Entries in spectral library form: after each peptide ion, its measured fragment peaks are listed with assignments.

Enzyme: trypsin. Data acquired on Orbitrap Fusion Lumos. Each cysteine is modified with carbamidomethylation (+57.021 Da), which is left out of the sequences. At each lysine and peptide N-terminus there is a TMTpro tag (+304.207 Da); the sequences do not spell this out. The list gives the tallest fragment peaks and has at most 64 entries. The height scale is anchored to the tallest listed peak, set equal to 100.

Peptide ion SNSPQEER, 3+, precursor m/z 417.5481
110.072 10
112.853 10
143.205 9
175.119 11 y1
185.325 9
186.350 11
226.819 100
226.835 16
279.329 10
287.715 9
304.162 13 y2
305.215 12 whole tag
329.663 23 y5^2
374.237 14
392.249 24 b1
433.204 19 y3
434.217 11
478.300 11 a2
486.416 9
506.290 78 b2
526.230 11
527.918 11
544.235 52 y4-NH3
561.263 18 y4
565.325 16 a3
576.298 15 b3-NH3
593.322 26 b3
621.393 10
658.315 73 y5
732.810 11
745.395 16
788.432 11
Confidence: almost certain

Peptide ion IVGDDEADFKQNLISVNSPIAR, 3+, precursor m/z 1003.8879
175.118 15 y1
226.810 5
226.826 22
230.169 9
233.179 9
246.155 6 y2
305.213 15 whole tag
388.287 4
390.303 16 a1
418.298 50 b1
439.265 6 y4-NH3
456.291 15 y4
517.365 19 b2
543.323 12 y5
574.388 5 b3
640.339 3 y6-NH3
657.365 19 y6
685.703 3
689.413 18 b4
756.434 11 y7
804.440 18 b5
835.961 5
843.465 44 y8
849.962 13 b10^2
872.521 7 y13^2
913.988 10 b11^2
933.482 10 b6
946.055 31 y14^2
956.549 22 y9
971.010 13 b12^2
998.213 26 precursor-NH3^3
1027.552 16 b13^2
1069.633 10 y10
1084.095 12 b14^2
1103.611 9 y17^2
1104.109 17 y17^2 isotope
1119.544 24 b8
1127.612 6 b15^2
1161.120 7 y18^2
1161.619 12 y18^2 isotope
1183.675 17 y11
1218.637 3 y19^2
1247.150 8 y20^2
1247.647 18 y20^2 isotope
1266.615 4 b9
1278.182 4
1294.710 5 y12-NH3
1296.678 13 y21^2
1297.181 29 y21^2 isotope
1311.735 17 y12
1353.225 5
1389.242 4
1389.737 12
1391.243 8
1416.746 19
1424.766 32
1425.259 100
1427.262 48
1730.976 5
1744.032 3 y13
1891.109 4 y14
2006.089 4
2688.370 4
2981.501 5
Confidence: almost certain

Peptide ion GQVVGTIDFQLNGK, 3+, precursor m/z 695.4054
120.081 26 immonium F
200.950 6
211.144 30
215.138 8
217.079 6
226.812 44
226.828 100
230.169 10
243.364 6
295.185 10
305.216 12 whole tag
322.188 19
324.228 7
325.230 12
344.720 24
373.229 11
387.187 9 int(GTID)
388.288 16
407.264 10
408.268 10
418.302 8
426.278 10
451.321 63 y1
453.322 9
462.302 8 a2
486.256 11
490.294 24 b2
508.343 36 y2
522.357 55
589.363 47 b3
594.324 11
622.387 52 y3
635.442 25
646.404 12
688.431 47 b4
706.389 8
735.468 27 y4
736.489 25
737.491 48
745.363 8
745.455 20 b5
793.455 9
828.491 28 b6-H2O
846.498 31 b6
849.570 9
850.580 20
854.476 9
962.535 8
1061.711 16
1074.612 28 b8
1143.560 10
1234.628 10
Confidence: almost certain

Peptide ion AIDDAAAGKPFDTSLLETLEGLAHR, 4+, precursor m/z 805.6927
175.118 4 y1
187.143 2 int(TL-CO)
215.138 2 int(TL)
217.133 2 int(PF-CO)
226.821 4
243.133 3 int(LE)
245.127 2 int(PF)
305.214 5 whole tag
312.177 4 y2
360.154 10 int(PFD)
360.198 5
376.250 5 b1
383.213 6 y3
388.287 8
395.716 13
431.234 8
443.190 3
461.201 5 int(PFDT)
466.753 3
489.334 5 b2
490.330 8 int(GK)
495.261 2
496.299 2 y4
512.211 2
530.222 4
548.232 2 int(PFDTS)
553.318 22 y5
561.366 7 int(AGK)
604.361 5 b3
632.403 2 int(AAGK)
643.307 4
664.350 2 y6-H2O
682.360 24 y6
697.417 8
710.913 8
711.414 100 b9^2
719.387 22 b4
790.424 15 b5
795.444 13 y7
833.472 5 b11^2
849.474 2
861.460 11 b6
890.987 9 b12^2
896.490 20 y8
932.499 6 b7
941.510 3 b13^2
976.021 9 b14-H2O^2
985.027 9 b14^2
989.520 3 b8
1006.546 3
1007.528 5 y9-H2O
1025.533 23 y9
1027.554 4
1032.563 5 b15-H2O^2
1041.568 8 b15^2
1098.109 3 b16^2
1138.616 13 y10
1144.626 2 y18^2
1162.633 2 b17^2
1204.651 2 b18-NH3^2
1251.699 3 y11
1261.683 2
1338.734 2 y12
1798.921 3 y16
Confidence: almost certain